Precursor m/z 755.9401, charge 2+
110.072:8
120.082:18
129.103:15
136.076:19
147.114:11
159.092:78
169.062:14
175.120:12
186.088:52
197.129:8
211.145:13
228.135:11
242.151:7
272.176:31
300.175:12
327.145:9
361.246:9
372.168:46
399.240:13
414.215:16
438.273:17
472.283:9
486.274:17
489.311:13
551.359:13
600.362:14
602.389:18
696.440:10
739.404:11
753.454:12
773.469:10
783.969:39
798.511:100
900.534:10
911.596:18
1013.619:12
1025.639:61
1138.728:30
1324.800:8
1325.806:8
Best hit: GQWINLPVLQLTK via the M+1 peak - 0.90
Formula: C71H116N18O18; Calculated mass: 1508.8715 Da; Intensity explained: 68%; Bonds covered: 8 of 12; Protein: Aladin (AAAS, Q9NRG9); Location: 40-52; Organism: Homo sapiens; Precursor neutral mass: 1509.866 Da (M+1 peak); Order not shown by the fragments: G1-Q2, P7-V8, L9-Q10, L11-T12
Matched peaks: 129.103 is y1-H2O | 147.114 is y1 | 159.092 is imm(W) | 169.062 is b2-NH3 | 186.088 is b2 | 197.129 is int. PV | 211.145 is int. LP | 228.135 is int. IN | 242.151 is int. LQ | 361.246 is y3 | 372.168 is b3 | 414.215 is int. WIN | 438.273 is int. INLP | 472.283 is y4-NH3 | 551.359 is int. PVLQL | 602.389 is y5 | 798.511 is y7 | 911.596 is y8 | 1025.639 is y9 | 1138.728 is y10 | 1324.800 is y11 | 1325.806 is y11 M+1

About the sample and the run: Taxon: Homo sapiens. Digestion of the proteins employed trypsin. Ions fragmented via HCD.